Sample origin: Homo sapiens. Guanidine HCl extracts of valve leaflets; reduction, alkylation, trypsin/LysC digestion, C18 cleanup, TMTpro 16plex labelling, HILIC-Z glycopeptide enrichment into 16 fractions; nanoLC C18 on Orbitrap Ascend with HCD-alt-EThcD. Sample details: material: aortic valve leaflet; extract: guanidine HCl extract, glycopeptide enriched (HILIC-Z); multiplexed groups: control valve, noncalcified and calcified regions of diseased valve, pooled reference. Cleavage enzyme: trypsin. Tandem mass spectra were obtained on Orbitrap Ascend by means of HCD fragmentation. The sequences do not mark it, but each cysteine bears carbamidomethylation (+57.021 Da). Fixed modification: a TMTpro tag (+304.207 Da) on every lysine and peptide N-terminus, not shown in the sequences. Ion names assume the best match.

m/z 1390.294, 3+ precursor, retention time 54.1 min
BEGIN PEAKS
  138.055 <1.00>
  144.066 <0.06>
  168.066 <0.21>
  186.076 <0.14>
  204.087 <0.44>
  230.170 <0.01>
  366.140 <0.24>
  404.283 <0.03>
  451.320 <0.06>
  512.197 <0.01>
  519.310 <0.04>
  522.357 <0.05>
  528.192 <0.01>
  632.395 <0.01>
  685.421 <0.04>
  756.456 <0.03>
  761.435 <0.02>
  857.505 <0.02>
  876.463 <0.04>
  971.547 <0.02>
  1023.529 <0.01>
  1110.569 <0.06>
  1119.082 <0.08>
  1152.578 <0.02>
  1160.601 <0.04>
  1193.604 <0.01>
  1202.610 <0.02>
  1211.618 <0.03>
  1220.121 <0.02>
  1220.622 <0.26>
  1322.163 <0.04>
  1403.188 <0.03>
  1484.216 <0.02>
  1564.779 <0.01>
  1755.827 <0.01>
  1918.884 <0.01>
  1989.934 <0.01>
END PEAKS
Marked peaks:
mz,ion
451.320,y1
522.357,y2
685.421,y3
756.456,y4
857.505,y5
971.547,y6
404.283,b1
519.310,b2
632.395,b3
761.435,b4
876.463,b5
1023.529,b6
1152.578,b7
138.055,HexNAc fragment
144.066,HexNAc fragment
168.066,HexNAc-2H2O
186.076,HexNAc-H2O
204.087,HexNAc
366.140,HexHexNAc
512.197,HexHexNAcFuc
528.192,Hex2HexNAc
1119.082,Y0^2
1220.622,Y1^2
1322.163,Y2^2
1403.188,Y3^2
1484.216,Y4^2
Peptide: VDLEDFEN(HexNAc4Hex6Fuc1)NTAYAK with an M+1 precursor
Posterior probability: 0.90
Modifications: an N-glycan of composition HexNAc4Hex6Fuc1 on N8 | Calculated monoisotopic mass: 4166.8432 Da | Share of listed intensity explained: 92% | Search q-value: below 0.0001 | Source protein: Microfibril-associated glycoprotein 4 (MFAP4, P55083)